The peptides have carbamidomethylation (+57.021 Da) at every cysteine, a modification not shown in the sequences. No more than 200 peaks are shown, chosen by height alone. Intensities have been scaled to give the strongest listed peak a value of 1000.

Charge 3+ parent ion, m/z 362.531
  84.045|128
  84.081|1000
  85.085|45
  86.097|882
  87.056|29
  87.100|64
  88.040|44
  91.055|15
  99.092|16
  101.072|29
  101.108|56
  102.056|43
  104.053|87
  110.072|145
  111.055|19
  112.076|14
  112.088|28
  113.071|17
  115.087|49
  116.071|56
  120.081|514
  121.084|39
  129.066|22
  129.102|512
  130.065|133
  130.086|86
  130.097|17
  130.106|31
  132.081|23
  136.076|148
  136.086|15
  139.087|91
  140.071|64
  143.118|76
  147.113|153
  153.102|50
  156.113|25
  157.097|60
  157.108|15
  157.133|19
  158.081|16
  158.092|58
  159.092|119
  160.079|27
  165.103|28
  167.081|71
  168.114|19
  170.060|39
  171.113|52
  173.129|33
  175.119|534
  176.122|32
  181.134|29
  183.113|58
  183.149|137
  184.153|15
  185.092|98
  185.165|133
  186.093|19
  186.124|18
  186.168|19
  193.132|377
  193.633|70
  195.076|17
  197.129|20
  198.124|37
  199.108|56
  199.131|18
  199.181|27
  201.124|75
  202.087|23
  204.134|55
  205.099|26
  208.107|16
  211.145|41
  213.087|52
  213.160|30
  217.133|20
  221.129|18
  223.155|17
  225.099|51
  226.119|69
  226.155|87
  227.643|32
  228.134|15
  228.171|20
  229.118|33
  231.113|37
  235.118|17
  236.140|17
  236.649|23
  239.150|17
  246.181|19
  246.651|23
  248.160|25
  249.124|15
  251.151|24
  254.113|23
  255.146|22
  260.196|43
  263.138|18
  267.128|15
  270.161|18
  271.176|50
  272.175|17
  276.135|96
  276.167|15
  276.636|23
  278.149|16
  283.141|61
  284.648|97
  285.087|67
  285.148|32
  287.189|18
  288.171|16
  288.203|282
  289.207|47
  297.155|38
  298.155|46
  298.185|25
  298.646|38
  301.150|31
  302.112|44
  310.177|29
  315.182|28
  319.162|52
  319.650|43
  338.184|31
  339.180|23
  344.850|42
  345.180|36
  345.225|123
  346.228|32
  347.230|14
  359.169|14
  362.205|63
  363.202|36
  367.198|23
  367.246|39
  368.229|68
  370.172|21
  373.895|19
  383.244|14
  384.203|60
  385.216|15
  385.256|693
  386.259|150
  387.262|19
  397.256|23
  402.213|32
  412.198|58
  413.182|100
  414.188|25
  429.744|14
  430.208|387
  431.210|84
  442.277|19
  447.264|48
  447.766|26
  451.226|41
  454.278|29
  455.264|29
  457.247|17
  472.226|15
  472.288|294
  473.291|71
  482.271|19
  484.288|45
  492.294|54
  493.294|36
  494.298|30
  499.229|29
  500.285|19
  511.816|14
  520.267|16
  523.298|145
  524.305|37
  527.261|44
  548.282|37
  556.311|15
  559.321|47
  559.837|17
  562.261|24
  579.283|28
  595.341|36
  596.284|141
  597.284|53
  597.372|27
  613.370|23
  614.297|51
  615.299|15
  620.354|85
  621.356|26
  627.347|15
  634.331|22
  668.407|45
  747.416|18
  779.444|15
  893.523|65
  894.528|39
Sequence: KWDPSSPIR 99%
Modifications: none | Elemental formula: C49H76N14O14 | Calculated mass: 1084.5665 Da | Intensity explained: 51% | Backbone bonds with an ion: 7 of 8 | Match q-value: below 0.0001 | Precursor neutral mass: 1084.571 Da
Matched peaks: 175.119 y1 | 288.203 y2 | 385.256 y3 | 193.132 y3^2+ | 472.288 y4 | 236.649 y4^2+ | 559.321 y5 | 315.182 b2 | 158.092 b2^2+ | 430.208 b3 | 527.261 b4 | 614.297 b5 | 157.108 y1-18 | 271.176 y2-17 | 367.246 y3-18 | 368.229 y3-17 | 454.278 y4-18 | 455.264 y4-17 | 227.643 y4-18^2+ | 228.134 y4-17^2+ | 298.155 b2-17 | 412.198 b3-18 | 413.182 b3-17 | 596.284 b5-18 | 298.646 b5-18^2+ | 101.108 a1 | 287.189 a2 | 402.213 a3 | 157.097 internal-PS-28 | 167.081 internal-PS-18 | 183.149 internal-PI-28 | 185.092 internal-PS | 211.145 internal-PI | 213.087 internal-DP | 302.112 internal-WD | 84.081 immonium K-17 | 86.097 immonium L/I | 88.040 immonium D | 112.088 immonium R-17 | 159.092 immonium W | 85.085 immonium K-17 isotope | 87.100 immonium L/I isotope | 176.122 y1 isotope | 184.153 internal-PI-28 isotope | 193.633 y3^2+ isotope | 289.207 y2 isotope | 386.259 y3 isotope | 387.262 y3 2nd isotope | 414.188 b3-17 isotope | 431.210 b3 isotope | 473.291 y4 isotope | 597.284 b5-18 isotope | 615.299 b5 isotope

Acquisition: Apparently 1 µg total protein injected on a Q Exactive with a 12 cm column at room temperature; acetic acid may have been used in extraction. Proteins were digested with trypsin. The spectra were recorded with HCD fragmentation.